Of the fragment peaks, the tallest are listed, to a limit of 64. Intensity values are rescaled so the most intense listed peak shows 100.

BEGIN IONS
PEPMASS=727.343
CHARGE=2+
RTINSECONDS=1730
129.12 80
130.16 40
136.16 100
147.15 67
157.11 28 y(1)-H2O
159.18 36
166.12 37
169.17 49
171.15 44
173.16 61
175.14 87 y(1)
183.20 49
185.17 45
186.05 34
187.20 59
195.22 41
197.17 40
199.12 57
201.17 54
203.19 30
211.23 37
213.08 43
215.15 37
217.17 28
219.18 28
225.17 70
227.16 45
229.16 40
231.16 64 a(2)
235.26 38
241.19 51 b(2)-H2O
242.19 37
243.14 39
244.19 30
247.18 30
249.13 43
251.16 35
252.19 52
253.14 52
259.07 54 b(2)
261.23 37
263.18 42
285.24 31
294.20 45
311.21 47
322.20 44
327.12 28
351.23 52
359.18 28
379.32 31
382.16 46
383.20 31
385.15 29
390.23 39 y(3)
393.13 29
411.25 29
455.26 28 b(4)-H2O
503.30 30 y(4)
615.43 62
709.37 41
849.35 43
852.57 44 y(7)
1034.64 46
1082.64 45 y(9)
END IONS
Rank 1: EELTESFDITNR
Estimated confidence: very likely
Elemental formula: C61H96N16O25
Bonds covered: 6 of 11
From protein: Secapin-3 (H9KB88)
Cleavage: one end was not made by the enzyme

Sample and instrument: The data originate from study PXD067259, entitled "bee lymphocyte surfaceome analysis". The biological material was derived from Apis mellifera. Experimental condition: material: hemocytes; extract: cell-surface tryptic shaving peptides. Digestion was done with trypsin. The fragmentation method was HCD, and the measurements were made on Orbitrap Exploris 240. Fragment m/z values are accurate only to about 0.5.